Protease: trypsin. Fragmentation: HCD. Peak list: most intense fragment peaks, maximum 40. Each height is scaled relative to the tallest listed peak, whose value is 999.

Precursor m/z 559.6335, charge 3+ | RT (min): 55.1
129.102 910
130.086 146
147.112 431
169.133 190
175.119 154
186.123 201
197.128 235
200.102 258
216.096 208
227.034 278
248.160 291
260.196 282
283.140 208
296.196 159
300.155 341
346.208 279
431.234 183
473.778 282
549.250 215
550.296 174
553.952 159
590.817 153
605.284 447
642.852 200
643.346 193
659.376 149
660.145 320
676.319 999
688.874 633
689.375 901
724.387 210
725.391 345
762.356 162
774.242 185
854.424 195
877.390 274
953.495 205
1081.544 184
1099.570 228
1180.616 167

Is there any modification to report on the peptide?
No, none.

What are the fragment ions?
y1-H2O	129.10
y1-NH3	130.09
y1	147.11
y2	248.16
b3-H2O	283.14
internal PVV	296.20
p-NH3+++	553.95
y10++	590.82
y12++	688.87
y12++ 13C	689.38
b7	724.39
y6	725.39
y7	854.42
y8	953.50
y9	1081.54
y10	1180.62

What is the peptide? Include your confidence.
DGKPVVQVEYKGETK
How sure: 99%

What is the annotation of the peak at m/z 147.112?
Peak at m/z 147.112, assigned y1: the last residue (K), charge 1+.